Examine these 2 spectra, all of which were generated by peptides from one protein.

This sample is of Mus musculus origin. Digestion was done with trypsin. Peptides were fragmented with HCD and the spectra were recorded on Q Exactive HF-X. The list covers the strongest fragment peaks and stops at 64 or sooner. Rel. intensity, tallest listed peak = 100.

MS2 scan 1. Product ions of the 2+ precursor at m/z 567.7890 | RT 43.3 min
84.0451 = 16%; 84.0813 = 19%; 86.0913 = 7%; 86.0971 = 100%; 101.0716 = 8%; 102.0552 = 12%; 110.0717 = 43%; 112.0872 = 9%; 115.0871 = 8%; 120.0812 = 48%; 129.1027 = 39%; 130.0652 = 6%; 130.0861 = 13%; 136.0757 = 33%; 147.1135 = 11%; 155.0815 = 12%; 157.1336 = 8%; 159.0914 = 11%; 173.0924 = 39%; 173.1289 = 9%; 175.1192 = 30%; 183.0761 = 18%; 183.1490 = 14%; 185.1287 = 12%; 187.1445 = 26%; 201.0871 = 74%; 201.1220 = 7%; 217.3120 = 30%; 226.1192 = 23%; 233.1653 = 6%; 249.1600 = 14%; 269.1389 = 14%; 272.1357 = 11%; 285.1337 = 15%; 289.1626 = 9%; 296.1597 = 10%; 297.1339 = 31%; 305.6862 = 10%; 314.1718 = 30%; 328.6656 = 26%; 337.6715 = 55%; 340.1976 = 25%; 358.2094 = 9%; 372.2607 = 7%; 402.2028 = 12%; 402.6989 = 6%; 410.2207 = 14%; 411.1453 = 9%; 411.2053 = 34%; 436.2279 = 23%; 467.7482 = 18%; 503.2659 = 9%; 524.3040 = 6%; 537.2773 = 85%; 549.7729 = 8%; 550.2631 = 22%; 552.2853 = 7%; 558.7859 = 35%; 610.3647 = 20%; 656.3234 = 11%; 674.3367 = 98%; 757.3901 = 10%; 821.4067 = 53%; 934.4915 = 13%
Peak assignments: imm. E-H2O at 84.0451; imm. L/I at 86.0971; a1 at 102.0552; imm. H at 110.0717; imm. R-NH3 at 112.0872; imm. F at 120.0812; int(AL-CO) at 157.1336; a2 at 173.0924; y1 at 175.1192; b2-H2O at 183.0761; int(AL) at 185.1287; b2 at 201.0871; y4++ at 269.1389; y2-NH3 at 272.1357; int(FH) at 285.1337; y2 at 289.1626; b3-H2O at 296.1597; b3 at 314.1718; y5-H2O++ at 328.6656; y5++ at 337.6715; y6-H2O++ at 402.2028; y6-NH3++ at 402.6989; y6++ at 411.2053; y3 at 436.2279; y7++ at 467.7482; y8++ at 503.2659; y4 at 537.2773; precursor-H2O++ at 558.7859; y5-H2O at 656.3234; y5 at 674.3367; y6 at 821.4067; y7 at 934.4915
Top hit: EALFHTFNR
ID confidence: high

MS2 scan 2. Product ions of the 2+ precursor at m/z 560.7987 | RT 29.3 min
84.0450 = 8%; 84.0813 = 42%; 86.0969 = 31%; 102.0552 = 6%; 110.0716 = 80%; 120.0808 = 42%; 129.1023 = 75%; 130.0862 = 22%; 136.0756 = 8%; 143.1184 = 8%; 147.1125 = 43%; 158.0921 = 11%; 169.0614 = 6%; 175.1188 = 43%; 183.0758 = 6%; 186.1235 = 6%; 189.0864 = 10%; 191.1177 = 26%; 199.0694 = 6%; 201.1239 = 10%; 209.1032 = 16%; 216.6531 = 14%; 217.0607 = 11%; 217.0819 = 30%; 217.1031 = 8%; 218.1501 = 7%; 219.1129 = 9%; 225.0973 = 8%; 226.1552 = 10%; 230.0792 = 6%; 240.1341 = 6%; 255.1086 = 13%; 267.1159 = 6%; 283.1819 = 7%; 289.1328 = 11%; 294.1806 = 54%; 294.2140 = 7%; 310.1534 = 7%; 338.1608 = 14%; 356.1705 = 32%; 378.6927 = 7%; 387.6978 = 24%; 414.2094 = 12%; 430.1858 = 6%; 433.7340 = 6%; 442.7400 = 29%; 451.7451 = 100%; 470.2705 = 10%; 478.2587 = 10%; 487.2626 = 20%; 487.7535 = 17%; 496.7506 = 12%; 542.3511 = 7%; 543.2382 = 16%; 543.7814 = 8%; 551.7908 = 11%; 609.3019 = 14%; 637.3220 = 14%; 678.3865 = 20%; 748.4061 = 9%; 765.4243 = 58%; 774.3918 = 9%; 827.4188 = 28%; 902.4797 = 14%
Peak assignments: imm. K-NH3 at 84.0813; imm. L/I at 86.0969; imm. H at 110.0716; imm. F at 120.0808; y1-H2O at 129.1023; y1-NH3 at 130.0862; y1 at 147.1125; a2 at 191.1177; int(SL) at 201.1239; int(AH) at 209.1032; b2 at 219.1129; int(HS) at 225.0973; y2 at 294.1806; b3-H2O at 338.1608; b3 at 356.1705; b7++ at 414.2094; y7-H2O++ at 442.7400; y7++ at 451.7451; y8-H2O++ at 478.2587; y8++ at 487.2626; precursor-H2O++ at 551.7908; y5 at 678.3865; y6-NH3 at 748.4061; y6 at 765.4243; b7 at 827.4188; y7 at 902.4797
Top hit: FAHSLRDFK
ID confidence: high

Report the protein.
Rho GTPase-activating protein 10 (Arhgap10, Q6Y5D8).

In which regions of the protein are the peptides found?
FAHSLRDFK (60-68), EALFHTFNR (371-379).

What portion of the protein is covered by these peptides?
The peptides cover 18 of the 786 residues, i.e. 2%.